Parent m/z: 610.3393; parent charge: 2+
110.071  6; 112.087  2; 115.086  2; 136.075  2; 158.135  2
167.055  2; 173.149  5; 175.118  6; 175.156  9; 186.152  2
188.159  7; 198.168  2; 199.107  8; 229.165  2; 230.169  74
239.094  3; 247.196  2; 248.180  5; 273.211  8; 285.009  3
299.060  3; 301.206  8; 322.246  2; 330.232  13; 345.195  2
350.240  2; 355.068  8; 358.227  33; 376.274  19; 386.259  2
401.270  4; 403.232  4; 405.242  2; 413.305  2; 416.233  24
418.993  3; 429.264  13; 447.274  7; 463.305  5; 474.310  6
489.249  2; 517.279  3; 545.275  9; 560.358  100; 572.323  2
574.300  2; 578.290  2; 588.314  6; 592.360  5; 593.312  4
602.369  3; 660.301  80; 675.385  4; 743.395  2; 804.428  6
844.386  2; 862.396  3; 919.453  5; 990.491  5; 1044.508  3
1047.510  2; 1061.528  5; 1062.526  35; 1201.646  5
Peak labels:
376.274 y1
463.305 y2
560.358 y3
675.385 y4
804.428 y5
919.453 y6
301.206 b1
416.233 b2
545.275 b3
660.301 b4
844.386 b6
273.211 a1
517.279 a3
230.169 whole tag
First choice: [+229.1629]-ADEDPSK[+229.1629]
Probability: 0.90
Formula: C46[13C]8H88N10[15N]2O19 | Calculated monoisotopic mass: 1218.6498 Da | Error: +11.7 ppm | Intensity explained: 57% | Cleavages seen: 6 of 6 | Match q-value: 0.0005 | Source protein: Phosphatidylinositol transfer protein N-terminal domain-containing protein (NEMVEDRAFT_v1g183595, A7RZ09) | Organism: Nematostella vectensis | Neutral mass: 1218.664 Da

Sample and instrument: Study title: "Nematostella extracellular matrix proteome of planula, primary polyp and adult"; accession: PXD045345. The analysed material came from Nematostella vectensis. Experimental condition: material: decellularized mesoglea (extracellular matrix). The digestion used trypsin. Source instrument: Q Exactive.